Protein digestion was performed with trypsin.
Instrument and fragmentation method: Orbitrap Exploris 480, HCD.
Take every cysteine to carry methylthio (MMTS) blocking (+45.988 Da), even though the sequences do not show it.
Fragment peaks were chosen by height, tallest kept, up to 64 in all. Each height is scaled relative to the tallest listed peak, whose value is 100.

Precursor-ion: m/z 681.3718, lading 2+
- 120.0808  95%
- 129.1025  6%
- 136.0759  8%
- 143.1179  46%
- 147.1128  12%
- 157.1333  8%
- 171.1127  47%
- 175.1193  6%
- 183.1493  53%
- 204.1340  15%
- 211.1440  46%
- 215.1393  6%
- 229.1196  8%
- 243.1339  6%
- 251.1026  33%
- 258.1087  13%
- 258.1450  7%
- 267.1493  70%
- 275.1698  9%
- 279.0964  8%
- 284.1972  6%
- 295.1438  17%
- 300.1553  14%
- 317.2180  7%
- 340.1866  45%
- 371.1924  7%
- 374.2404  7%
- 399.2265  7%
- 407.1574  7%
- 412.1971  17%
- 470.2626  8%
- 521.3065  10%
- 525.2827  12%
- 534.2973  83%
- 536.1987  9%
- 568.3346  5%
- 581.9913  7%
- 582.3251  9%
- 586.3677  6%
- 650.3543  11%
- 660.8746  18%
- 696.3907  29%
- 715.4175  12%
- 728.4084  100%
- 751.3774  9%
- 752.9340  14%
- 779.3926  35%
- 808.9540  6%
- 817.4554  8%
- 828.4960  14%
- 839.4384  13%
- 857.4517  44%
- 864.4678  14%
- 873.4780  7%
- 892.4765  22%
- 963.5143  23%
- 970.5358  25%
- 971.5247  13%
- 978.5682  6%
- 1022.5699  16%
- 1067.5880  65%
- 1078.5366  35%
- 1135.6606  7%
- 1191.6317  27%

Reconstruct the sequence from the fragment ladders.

The neutral mass calculated from the precursor m/z 681.3718 and charge 2+ is 1360.729 Da.

We read the y series from the C-terminus, starting from water plus a proton (19.018):
y1 147.1128: +128.0950 = K
y2 275.1698: +128.0570 = Q
y3 374.2404: +99.0706 = V
y4 521.3065: +147.0661 = F
y5 650.3543: +129.0478 = E
y6 779.3926: +129.0383 = E
y7 892.4765: +113.0839 = L/I
y8 963.5143: +71.0378 = A
y9 1078.5366: +115.0223 = D
y10 1191.6317: +113.0951 = L/I
Gap from the last y ion to MH+: 170.10 = a gap consistent with A + V, or G + L/I

b series, reading in from the N-terminus, initial value a proton (1.007):
b2 171.1127: +170.1054 = a gap consistent with A + V, or G + L/I
b3 284.1972: +113.0845 = L/I
b4 399.2265: +115.0293 = D
b5 470.2626: +71.0361 = A

Result: (170.1054 Da)LDALEEFVQK, incomplete where a mass is shown. Each L may be isoleucine.

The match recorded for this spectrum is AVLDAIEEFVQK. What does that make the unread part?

Gap 170.1054 -> AV (170.106)
Whole peptide: calculated 1360.724 Da, measured 1360.729.

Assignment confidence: 99%
Labelled peaks: 120.0808: immonium F; 129.1025: y1-H2O; 143.1179: a2; 147.1128: y1; 171.1127: b2; 258.1450: y2-NH3; 275.1698: y2; 284.1972: b3; 300.1553: int. LDA; 374.2404: y3; 399.2265: b4; 470.2626: b5; 521.3065: y4; 650.3543: y5; 779.3926: y6; 892.4765: y7; 963.5143: y8; 1078.5366: y9; 1191.6317: y10